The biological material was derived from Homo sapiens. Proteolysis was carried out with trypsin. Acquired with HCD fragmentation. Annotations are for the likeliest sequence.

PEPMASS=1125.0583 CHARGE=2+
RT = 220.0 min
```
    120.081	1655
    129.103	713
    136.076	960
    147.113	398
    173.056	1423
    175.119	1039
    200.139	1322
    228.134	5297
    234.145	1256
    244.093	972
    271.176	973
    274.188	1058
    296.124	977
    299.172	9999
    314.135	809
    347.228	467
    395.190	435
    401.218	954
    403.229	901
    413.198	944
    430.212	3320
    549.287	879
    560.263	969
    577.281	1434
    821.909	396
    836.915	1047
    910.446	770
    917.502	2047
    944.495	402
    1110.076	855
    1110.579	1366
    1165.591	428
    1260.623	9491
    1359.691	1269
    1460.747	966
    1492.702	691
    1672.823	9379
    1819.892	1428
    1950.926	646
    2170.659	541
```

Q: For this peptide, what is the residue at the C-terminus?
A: Arginine (R).

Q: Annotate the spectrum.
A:
| m/z | ion |
|---|---|
| 175.119 | y1 |
| 274.188 | y2 |
| 403.229 | y3 |
| 917.502 | y8 |
| 1260.623 | y11 |
| 1359.691 | y12 |
| 1460.747 | y13 |
| 1672.823 | y15 |
| 836.915 | y15(2+) |
| 1819.892 | y16 |
| 910.446 | y16(2+) |
| 1950.926 | y17 |
| 228.134 | b2 |
| 299.172 | b3 |
| 430.212 | b4 |
| 577.281 | b5 |
| 200.139 | a2 |
| 271.176 | a3 |
| 549.287 | a5 |
| 296.124 | internal-PDT-H2O |
| 314.135 | internal-PDT |
| 120.081 | imm(F) |

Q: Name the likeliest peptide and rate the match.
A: NLAMFPDTVPMDSQSLVEVR [0.99]

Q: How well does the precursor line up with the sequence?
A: By calculation the m/z is 1125.0507, which means an error of +6.8 ppm.

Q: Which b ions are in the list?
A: b2, b3, b4 and b5.

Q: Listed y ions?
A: y1, y2, y3, y8, y11, y12, y13, y15, y16 and y17.

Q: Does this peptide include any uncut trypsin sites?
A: No missed cleavages.